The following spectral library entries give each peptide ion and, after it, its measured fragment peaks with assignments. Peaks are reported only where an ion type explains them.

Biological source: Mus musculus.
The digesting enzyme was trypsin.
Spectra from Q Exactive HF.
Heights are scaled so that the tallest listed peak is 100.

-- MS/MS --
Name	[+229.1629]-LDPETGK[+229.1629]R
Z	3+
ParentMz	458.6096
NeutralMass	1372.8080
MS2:
- 158.093/8 [y1-17]
- 175.119/33 [y1]
- 230.170/100 [intact tag]
- 315.259/21 [a1]
- 337.213/4 [y4-17^2]
- 343.254/33 [b1]
- 345.726/43 [y4^2]
- 449.769/5 [y6-18^2]
- 450.260/6 [y6-17^2]
- 515.351/3 [y2-17]
- 516.335/4 [internal TGK[+229.1629]]
- 555.335/7 [b3]
- 572.373/9 [y3-17]
- 656.381/7 [a4]
- 673.419/13 [y4-17]
- 684.376/7 [b4]
- 690.447/4 [y4]
- 742.430/3 [internal PETGK[+229.1629]]
- 802.463/4 [y5-17]
- 916.542/5 [y6]
How sure: 98%

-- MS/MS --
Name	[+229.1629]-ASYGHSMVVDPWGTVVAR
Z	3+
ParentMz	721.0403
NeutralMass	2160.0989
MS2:
- 136.076/11 [imm Y]
- 158.092/7 [y1-17]
- 159.092/9 [imm W]
- 167.093/5 [internal GH-28]
- 175.119/30 [y1]
- 185.092/5 [internal DP-28]
- 195.088/11 [internal GH]
- 213.087/5 [internal DP]
- 219.080/7 [internal SM]
- 225.098/5 [internal HS]
- 230.170/87 [intact tag]
- 240.134/9 [internal GTV-18]
- 246.156/6 [y2]
- 256.144/8 [internal PW-28]
- 258.144/5 [internal GTV]
- 273.212/5 [a1]
- 284.139/11 [internal PW]
- 301.207/7 [b1]
- 341.160/6 [internal PWG]
- 373.195/57 [b5^2]
- 388.239/14 [b2]
- 407.706/83 [b6-18^2]
- 416.711/80 [b6^2]
- 442.208/7 [internal PWGT]
- 444.292/5 [y4]
- 473.226/8 [b7-18^2]
- 482.231/5 [b7^2]
- 523.308/6 [a3]
- 551.303/17 [b3]
- 580.329/5 [a4]
- 602.362/20 [y6]
- 608.324/100 [b4]
- 717.388/8 [a5]
- 745.383/6 [b5]
- 788.440/11 [y7]
- 832.415/7 [b6]
- 885.494/81 [y8]
How sure: 99%